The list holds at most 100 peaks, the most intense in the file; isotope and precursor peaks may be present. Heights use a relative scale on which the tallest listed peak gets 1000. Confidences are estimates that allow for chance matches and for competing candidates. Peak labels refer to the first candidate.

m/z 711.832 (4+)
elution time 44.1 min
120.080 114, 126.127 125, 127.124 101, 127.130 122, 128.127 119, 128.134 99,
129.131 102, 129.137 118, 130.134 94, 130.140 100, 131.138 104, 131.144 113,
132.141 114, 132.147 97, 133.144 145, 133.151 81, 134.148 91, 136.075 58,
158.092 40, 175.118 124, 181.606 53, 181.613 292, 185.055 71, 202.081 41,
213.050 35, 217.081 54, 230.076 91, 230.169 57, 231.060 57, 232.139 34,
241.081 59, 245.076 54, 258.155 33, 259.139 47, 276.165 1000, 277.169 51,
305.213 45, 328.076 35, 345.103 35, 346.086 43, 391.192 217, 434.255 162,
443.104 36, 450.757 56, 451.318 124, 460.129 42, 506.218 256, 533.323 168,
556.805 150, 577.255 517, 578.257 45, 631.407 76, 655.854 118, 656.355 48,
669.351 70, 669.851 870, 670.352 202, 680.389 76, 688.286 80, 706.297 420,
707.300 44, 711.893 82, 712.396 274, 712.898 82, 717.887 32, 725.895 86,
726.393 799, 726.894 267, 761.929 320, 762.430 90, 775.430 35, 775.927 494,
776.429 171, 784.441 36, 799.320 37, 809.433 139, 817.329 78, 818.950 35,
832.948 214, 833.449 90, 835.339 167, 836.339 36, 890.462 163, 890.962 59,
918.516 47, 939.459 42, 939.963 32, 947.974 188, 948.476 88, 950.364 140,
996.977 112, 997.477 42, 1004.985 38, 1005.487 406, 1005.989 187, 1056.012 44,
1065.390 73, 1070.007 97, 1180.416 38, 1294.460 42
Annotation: F immonium (120.080); tag reporter (126.127); tag reporter (127.124); tag reporter (127.130); tag reporter (128.127); tag reporter (128.134); tag reporter (129.131); tag reporter (129.137); tag reporter (130.134); tag reporter (130.140); tag reporter (131.138); tag reporter (131.144); tag reporter (132.141); tag reporter (132.147); tag reporter (133.144); tag reporter (133.151); tag reporter (134.148); y(1)-NH3 (158.092); y(1) (175.118); internal ND-CO (202.081); internal DT (217.081); internal ND (230.076); internal DD (231.060); internal DE (245.076); y(2)-H2O (258.155); y(2)-NH3 (259.139); y(2) (276.165); y(2) M+1 (277.169); tag ion (305.213); internal NDD (345.103); internal DDD (346.086); y(3) (391.192); b(1) (434.255); internal NDDD (460.129); y(4) (506.218); b(2) (533.323); b(6)^2 (556.805); y(5) (577.255); y(5) M+1 (578.257); b(8)^2 (669.851); b(8)^2 M+1 (670.352); b(3) (680.389); y(6)-H2O (688.286); y(6) (706.297); y(6) M+1 (707.300); b(9)^2 (726.393); b(9)^2 M+1 (726.894); b(10)^2 (775.927); b(10)^2 M+1 (776.429); b(4) (809.433); y(7)-H2O (817.329); b(11)^2 (832.948); b(11)^2 M+1 (833.449); y(7) (835.339); y(7) M+1 (836.339); b(12)^2 (890.462); b(12)^2 M+1 (890.962); b(13)-NH3^2 (939.459); b(13)-NH3^2 M+1 (939.963); b(13)^2 (947.974); b(13)^2 M+1 (948.476); y(8) (950.364); b(14)-NH3^2 (996.977); b(14)-NH3^2 M+1 (997.477); b(14)^2 (1005.487); b(14)^2 M+1 (1005.989); y(9) (1065.390); b(15)^2 (1070.007); y(10) (1180.416); y(11) (1294.460)
Leading candidate: (tmtpro)-EVFEFRPELVNDDDEEADDTR 99%
Mods: a TMTpro tag on the N-terminus
Explained intensity: 82%
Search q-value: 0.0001
Source protein: Zinc finger CCCH domain-containing protein 15 (ZC3H15, Q8WU90)
Protein's organism: Homo sapiens
Measured neutral mass: 2843.299 Da
Residues whose order the peaks leave open: F5-R6, P7-E8

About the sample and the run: Sample origin: Homo sapiens. Sample conditions: material: Merkel cell carcinoma cells. Peptides were generated by digestion with trypsin. Fragmentation: HCD; instrument: Orbitrap Eclipse.